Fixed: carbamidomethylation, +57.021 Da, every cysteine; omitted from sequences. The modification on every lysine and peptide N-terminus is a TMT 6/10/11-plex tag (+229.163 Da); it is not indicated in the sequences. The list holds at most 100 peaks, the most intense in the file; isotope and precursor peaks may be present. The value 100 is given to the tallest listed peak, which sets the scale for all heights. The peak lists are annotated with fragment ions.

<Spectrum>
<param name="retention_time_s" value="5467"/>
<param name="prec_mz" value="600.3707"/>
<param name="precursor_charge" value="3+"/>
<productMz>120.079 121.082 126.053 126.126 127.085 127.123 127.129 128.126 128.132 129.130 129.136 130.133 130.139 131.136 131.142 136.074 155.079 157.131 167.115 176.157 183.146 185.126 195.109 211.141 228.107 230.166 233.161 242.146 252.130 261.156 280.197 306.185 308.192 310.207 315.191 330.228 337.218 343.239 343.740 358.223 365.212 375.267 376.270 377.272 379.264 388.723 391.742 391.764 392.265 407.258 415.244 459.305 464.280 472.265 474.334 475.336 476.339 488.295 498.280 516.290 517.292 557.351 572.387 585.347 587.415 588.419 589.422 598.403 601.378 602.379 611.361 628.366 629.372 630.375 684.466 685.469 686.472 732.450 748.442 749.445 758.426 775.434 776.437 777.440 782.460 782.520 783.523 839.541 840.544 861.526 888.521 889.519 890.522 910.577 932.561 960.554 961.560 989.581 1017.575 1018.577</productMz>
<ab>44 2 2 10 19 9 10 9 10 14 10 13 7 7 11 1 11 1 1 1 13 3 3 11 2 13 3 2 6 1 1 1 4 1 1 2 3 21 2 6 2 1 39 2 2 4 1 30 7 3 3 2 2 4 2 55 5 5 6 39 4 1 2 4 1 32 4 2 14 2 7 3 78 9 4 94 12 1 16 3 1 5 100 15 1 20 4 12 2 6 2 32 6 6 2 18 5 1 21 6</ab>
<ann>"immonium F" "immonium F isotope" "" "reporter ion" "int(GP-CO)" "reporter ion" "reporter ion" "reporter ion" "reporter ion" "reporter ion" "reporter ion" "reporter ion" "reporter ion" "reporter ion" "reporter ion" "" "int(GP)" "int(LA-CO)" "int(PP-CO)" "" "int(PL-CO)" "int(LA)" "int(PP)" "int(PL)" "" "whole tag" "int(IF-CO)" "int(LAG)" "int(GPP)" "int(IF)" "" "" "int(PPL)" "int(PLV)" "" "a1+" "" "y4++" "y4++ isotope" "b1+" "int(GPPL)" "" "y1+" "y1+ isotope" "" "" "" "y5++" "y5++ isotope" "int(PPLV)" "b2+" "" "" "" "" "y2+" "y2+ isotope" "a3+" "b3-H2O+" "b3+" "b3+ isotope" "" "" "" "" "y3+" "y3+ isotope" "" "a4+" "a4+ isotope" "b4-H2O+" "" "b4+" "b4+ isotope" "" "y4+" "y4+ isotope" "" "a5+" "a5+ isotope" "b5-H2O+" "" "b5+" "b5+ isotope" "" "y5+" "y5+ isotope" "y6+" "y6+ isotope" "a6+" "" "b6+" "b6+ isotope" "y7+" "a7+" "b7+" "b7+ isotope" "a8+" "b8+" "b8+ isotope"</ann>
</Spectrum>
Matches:
  QGTIFLAGPPLVK, 99%
PTMs: only the fixed ones | Intensity explained: 95% | Cleavages seen: 12 of 12 | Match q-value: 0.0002 | Protein match: Methylcrotonoyl-CoA carboxylase beta chain, mitochondrial (Mccc2, Q3ULD5) | Organism: Mus musculus | Observed mass: 1798.090 Da | Residues whose order the peaks leave open: none

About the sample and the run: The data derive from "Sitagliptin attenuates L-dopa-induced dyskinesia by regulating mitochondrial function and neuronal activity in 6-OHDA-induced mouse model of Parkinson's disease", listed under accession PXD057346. In terms of species, the sample is from Mus musculus. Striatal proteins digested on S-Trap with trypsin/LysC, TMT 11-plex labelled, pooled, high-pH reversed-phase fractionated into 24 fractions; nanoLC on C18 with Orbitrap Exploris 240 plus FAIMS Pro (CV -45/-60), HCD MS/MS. Recorded for this sample: run type: fraction series; material: striatum; mixed conditions: vehicle + L-dopa and sitagliptin + L-dopa; fraction: fraction 03. The proteins had been digested by trypsin. Which instrument and fragmentation? Orbitrap Exploris 240 and HCD.